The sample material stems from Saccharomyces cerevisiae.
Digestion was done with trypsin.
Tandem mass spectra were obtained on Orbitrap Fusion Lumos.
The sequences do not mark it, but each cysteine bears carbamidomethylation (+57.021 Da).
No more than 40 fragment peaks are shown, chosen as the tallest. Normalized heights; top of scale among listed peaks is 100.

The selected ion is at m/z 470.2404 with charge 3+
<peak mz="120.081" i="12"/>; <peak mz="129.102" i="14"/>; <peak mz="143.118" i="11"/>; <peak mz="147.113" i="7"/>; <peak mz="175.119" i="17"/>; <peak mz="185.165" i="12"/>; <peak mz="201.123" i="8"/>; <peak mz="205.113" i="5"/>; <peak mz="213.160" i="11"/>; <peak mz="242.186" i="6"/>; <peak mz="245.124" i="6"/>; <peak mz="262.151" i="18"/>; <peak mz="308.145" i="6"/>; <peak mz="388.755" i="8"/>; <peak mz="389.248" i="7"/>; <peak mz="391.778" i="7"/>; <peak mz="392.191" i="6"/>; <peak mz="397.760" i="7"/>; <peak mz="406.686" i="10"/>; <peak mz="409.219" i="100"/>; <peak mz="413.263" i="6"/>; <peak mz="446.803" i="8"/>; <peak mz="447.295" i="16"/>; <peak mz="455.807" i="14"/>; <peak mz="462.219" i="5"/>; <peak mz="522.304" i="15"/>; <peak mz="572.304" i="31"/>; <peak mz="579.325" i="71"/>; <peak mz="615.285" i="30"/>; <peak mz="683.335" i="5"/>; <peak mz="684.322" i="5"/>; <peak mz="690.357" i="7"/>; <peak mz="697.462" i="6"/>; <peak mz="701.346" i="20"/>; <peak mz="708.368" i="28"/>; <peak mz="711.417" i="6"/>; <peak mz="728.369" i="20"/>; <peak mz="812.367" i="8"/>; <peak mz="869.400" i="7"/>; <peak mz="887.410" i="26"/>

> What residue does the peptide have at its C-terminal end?
Residue: arginine (R).

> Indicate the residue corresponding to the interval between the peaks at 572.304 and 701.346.
Here the gap is 129.042, a match for glutamate (E) with its residue mass of 129.043.

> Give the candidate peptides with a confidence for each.
KLTNDEEGIFSR
Confidence in the match: near certain

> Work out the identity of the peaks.
mz,ion
120.081,immonium F
175.119,y1+
205.113,y3++
242.186,b2+
245.124,y2-NH3+
262.151,y2+
392.191,y3-NH3+
409.219,y3+
522.304,y4+
572.304,b5+
579.325,y5+
683.335,b6-H2O+
684.322,b6-NH3+
690.357,y6-H2O+
701.346,b6+
708.368,y6+
869.400,b8-H2O+
887.410,b8+

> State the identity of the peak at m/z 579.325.
At m/z 579.325 the ion is y5+, which denotes the last 5 residues (GIFSR), charge 1+.

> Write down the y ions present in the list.
y1, y2, y3, y4, y5 and y6.